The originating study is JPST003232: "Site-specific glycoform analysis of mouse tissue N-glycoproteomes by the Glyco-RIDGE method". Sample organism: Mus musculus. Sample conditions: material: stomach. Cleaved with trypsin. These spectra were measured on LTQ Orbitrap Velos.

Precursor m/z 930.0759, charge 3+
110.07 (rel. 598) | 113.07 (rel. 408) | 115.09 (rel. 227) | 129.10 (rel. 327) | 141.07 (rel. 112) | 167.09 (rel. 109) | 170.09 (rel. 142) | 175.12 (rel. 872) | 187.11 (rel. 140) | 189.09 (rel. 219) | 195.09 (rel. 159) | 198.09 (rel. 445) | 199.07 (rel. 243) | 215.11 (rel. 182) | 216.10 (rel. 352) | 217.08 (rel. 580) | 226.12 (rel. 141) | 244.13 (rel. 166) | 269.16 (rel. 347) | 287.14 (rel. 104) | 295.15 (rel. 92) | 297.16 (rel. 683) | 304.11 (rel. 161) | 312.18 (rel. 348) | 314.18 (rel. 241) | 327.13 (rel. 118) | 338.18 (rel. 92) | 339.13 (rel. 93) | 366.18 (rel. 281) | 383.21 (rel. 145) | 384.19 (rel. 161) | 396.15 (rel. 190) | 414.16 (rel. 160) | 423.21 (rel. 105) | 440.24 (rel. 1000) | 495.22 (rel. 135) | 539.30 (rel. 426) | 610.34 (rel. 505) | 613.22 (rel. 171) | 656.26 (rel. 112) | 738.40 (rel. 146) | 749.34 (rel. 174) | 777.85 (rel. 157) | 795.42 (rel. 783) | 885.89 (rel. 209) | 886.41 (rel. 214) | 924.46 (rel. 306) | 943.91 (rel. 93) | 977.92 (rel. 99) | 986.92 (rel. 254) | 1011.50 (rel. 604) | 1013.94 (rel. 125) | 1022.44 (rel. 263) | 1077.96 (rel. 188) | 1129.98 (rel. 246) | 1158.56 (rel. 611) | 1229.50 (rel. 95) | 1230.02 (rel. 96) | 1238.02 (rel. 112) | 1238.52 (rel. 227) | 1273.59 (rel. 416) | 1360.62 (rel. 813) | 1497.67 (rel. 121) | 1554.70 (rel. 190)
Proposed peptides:
* RGVSESQASDSEGHSDFSEGQAVGAHR picked at isotope +1 (prob. 0.50)
* RGVSESQ(+0.98)ASDSEGHSDFSEGQAVGAHR (prob. 0.40)
Either deamidation, or the instrument picked a heavier isotope.
Measured neutral mass: 2787.206 Da (M+1 peak)
Peaks accounted for (top candidate): 175.12 (y1+); 312.18 (y2+); 383.21 (y3+); 440.24 (y4+); 539.30 (y5+); 610.34 (y6+); 738.40 (y7+); 795.42 (y8+); 924.46 (y9+); 1011.50 (y10+); 1158.56 (y11+); 1273.59 (y12+); 1360.62 (y13+); 1497.67 (y14+); 749.34 (y14++); 1554.70 (y15+); 777.85 (y15++); 885.89 (y17++); 986.92 (y19++); 1022.44 (y20++); 1129.98 (y22++); 1238.02 (y24++); 1238.52 (b25++); 295.15 (y2-NH3+); 423.21 (y4-NH3+); 977.92 (y19-H2O++); 1077.96 (y21-NH3++); 1230.02 (b25-NH3++); 167.09 (int(GH-CO)); 187.11 (int(VS)); 189.09 (int(SE-CO)); 195.09 (int(GH)); 198.09 (int(SQ-H2O)); 199.07 (int(SE-H2O)); 216.10 (int(SQ)); 217.08 (int(SE)); 226.12 (int(GVS-H2O)); 244.13 (int(GVS)); 287.14 (int(SQA)); 304.11 (int(SES)); 110.07 (imm. H)